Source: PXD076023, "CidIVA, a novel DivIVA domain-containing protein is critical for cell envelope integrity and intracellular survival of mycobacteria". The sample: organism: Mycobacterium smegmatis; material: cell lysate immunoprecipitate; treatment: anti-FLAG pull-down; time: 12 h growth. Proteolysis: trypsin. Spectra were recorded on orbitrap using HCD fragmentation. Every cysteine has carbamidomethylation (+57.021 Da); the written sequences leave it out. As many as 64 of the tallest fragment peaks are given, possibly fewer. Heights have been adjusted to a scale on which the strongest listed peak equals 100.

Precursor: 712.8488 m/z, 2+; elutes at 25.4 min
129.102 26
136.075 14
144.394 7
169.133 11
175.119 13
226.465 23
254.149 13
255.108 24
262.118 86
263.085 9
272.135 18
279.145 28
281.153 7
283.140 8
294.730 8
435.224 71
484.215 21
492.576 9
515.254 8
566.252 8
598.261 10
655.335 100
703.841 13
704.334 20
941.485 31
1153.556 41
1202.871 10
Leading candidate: DRPDNYYIGVGR (very likely, 90%)
Modifications: none
Formula: C62H93N19O20
Theoretical neutral mass: 1423.6844 Da
Mass error: -1.0 ppm
Bond coverage: 5 of 11
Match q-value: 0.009
Ions assigned: 655.335 is y11++; 1153.556 is y10+; 941.485 is y8+; 255.108 is b2-NH3+; 484.215 is b4+; 704.334 is precursor-NH3++; 272.135 is b2+; 136.075 is imm. Y; 175.119 is y1+; 703.841 is precursor-H2O++; 598.261 is b5+